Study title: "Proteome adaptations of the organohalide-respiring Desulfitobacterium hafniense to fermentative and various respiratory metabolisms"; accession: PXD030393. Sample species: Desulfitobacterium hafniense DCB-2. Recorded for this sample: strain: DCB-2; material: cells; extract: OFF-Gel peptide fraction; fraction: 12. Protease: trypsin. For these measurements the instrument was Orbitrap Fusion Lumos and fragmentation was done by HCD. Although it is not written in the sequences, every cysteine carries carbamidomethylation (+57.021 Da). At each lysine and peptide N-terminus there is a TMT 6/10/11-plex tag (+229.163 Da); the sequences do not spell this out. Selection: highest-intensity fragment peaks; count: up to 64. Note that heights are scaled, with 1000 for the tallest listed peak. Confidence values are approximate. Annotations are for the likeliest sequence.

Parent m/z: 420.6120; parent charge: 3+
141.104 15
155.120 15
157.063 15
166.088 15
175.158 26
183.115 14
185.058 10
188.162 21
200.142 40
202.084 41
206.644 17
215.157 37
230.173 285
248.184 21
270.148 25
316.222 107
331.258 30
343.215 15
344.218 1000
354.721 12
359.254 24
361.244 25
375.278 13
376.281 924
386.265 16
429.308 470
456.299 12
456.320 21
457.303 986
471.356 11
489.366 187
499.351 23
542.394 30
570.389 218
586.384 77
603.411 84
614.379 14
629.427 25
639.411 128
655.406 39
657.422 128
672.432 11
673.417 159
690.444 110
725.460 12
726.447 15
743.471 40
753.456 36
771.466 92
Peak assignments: 376.281 (y1); 489.366 (y2); 603.411 (y3); 690.444 (y4); 344.218 (b1); 457.303 (b2); 570.389 (b3); 657.422 (b4); 771.466 (b5); 359.254 (y1-NH3); 471.356 (y2-H2O); 586.384 (y3-NH3); 672.432 (y4-H2O); 673.417 (y4-NH3); 639.411 (b4-H2O); 753.456 (b5-H2O); 316.222 (a1); 429.308 (a2); 542.394 (a3); 629.427 (a4); 743.471 (a5); 202.084 (int SN); 230.173 (intact tag)
Candidates:
- NILSNIK	confident, 99%
Modified residues: only the fixed ones | Precursor error: +10.1 ppm | Share of listed intensity explained: 91% | Bond coverage: 6 of 6 | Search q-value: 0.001 | Source protein: 4Fe-4S ferredoxin-type domain-containing protein (Dhaf_3083, B8G045) | Species: Desulfitobacterium hafniense | Observed mass: 1258.814 Da